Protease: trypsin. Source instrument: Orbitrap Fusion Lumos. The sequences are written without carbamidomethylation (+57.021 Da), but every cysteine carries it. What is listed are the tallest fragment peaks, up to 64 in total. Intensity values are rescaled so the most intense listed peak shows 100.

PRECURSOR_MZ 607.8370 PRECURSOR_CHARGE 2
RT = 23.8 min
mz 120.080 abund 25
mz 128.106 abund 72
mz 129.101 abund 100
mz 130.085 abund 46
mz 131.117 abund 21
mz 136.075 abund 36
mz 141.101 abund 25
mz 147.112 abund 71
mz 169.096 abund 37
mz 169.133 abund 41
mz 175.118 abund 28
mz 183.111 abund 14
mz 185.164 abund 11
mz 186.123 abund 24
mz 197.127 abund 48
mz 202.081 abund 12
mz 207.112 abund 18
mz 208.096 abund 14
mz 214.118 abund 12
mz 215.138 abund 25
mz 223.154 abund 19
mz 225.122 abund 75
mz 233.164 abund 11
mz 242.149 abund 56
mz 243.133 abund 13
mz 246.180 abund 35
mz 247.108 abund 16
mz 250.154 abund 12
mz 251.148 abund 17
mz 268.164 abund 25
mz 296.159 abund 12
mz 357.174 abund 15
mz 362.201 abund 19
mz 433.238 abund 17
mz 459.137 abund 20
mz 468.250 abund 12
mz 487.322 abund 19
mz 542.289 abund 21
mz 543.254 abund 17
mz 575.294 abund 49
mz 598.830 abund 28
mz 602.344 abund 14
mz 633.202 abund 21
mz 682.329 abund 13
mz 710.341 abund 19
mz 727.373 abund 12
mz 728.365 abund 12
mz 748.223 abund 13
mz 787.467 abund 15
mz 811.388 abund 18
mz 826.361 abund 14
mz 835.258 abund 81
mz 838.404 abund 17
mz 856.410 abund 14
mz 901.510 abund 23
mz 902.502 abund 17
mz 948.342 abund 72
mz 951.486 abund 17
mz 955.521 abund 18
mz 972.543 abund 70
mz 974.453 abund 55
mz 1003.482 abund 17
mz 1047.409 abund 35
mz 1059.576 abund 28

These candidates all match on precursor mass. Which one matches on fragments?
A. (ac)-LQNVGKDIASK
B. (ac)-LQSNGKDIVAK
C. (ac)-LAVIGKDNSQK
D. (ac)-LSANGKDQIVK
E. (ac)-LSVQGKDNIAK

D, which is (ac)-LSANGKDQIVK.

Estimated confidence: 90%
Marked peaks: y1 (147.112); y2 (246.180); y4 (487.322); y5 (602.344); y7 (787.467); y8 (901.510); y9 (972.543); y10 (1059.576); b2 (243.133); b7 (728.365); b8 (856.410); y1-H2O (129.101); y1-NH3 (130.085); y9-NH3 (955.521); b2-H2O (225.122); b3-H2O (296.159); b7-H2O (710.341); b8-H2O (838.404); b9-H2O (951.486); a1 (128.106); a2 (215.138); prec-H2O++ (598.830); int(DQI) (357.174)